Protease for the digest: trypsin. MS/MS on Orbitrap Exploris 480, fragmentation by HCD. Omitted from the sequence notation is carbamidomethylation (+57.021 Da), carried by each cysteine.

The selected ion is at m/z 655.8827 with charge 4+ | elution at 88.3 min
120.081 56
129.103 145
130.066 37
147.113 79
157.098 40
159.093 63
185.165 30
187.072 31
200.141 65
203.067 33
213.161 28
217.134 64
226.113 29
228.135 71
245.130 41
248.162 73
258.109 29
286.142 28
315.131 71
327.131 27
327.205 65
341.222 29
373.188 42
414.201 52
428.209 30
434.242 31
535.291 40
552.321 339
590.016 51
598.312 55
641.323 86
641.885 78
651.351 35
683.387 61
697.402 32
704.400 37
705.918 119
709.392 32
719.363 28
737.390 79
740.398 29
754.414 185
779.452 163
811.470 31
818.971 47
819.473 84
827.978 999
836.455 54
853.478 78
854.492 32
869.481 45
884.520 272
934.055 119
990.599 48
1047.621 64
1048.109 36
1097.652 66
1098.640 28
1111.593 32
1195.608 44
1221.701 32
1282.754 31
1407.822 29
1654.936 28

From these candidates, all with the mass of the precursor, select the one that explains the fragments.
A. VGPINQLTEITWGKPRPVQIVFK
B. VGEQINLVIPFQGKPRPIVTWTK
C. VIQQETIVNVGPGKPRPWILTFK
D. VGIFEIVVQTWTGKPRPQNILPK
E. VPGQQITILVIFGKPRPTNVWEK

Candidate B: VGEQINLVIPFQGKPRPIVTWTK. The b and y ion matches total 2 for A, 22 for B, 4 for C, 2 for D and 1 for E.

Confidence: secure, 99%
Fragment ions: 120.081 = F immonium | 129.103 = a2 | 147.113 = y1 | 157.098 = b2 | 159.093 = W immonium | 185.165 = int(LV-28) | 187.072 = int(GE) | 200.141 = int(IN-28) | 213.161 = int(LV) | 217.134 = int(PF-28) | 228.135 = int(IN) | 245.130 = int(PF) | 248.162 = y2 | 258.109 = int(EQ) | 286.142 = b3 | 315.131 = int(GEQ) | 327.205 = int(NLV) | 341.222 = int(INL) | 373.188 = int(PFQ) | 414.201 = b4 | 434.242 = y3 | 535.291 = y4 | 552.321 = y14^3 | 590.016 = y15^3 | 641.323 = b6 | 641.885 = y11^2 | 697.402 = y12-17^2 | 705.918 = y12^2 | 737.390 = b7-17 | 754.414 = b7 | 779.452 = y13^2 | 818.971 = y14-18^2 | 819.473 = y14-17^2 | 827.978 = y14^2 | 836.455 = b8-17 | 853.478 = b8 | 884.520 = y15^2 | 934.055 = y16^2 | 990.599 = y17^2 | 1047.621 = y18^2 | 1097.652 = y9 | 1654.936 = y14